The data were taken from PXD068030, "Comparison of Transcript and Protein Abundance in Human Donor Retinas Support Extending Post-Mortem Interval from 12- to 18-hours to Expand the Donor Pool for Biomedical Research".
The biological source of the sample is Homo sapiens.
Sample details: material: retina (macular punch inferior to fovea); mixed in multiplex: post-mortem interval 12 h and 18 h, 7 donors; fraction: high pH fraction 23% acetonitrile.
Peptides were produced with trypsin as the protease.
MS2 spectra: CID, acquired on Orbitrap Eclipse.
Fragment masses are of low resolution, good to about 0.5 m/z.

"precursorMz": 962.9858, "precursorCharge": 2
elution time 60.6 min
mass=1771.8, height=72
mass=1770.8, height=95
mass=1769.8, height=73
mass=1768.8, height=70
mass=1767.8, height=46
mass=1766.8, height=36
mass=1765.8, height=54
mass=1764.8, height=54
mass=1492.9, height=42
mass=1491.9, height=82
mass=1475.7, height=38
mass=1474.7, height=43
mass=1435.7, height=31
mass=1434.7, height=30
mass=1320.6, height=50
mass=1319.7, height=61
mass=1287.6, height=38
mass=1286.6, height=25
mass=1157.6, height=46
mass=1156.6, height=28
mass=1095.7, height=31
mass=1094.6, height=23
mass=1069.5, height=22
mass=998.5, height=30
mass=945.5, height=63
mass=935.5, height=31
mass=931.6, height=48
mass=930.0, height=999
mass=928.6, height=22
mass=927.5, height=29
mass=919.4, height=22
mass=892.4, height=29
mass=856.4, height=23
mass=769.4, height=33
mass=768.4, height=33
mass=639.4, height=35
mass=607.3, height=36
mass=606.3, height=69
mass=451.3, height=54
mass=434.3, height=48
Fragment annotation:
451.3	y1
639.4	y3
768.4	y4
998.5	y6
1069.5	y7
1156.6	y8
1319.7	y9
1434.7	y10
606.3	b2
769.4	b3
856.4	b4
927.5	b5
1157.6	b7
1286.6	b8
1474.7	b10
434.3	y1-NH3
607.3	b2 isotope
928.6	b5 isotope
1320.6	y9 isotope
1435.7	y10 isotope
1475.7	b10 isotope
Best candidate: [TMTpro]-WDYSATEEGMK[TMTpro] (confidence 99%)
Elemental formula: C73[13C]14H131N15[15N]4O27S; Theoretical neutral mass: 1923.9534 Da; Backbone bonds with an ion: 8 of 10; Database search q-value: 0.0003; Source protein: Lariat debranching enzyme (DBR1, Q9UK59); Location: 315-325; Species: Homo sapiens; Measured neutral mass: 1923.957 Da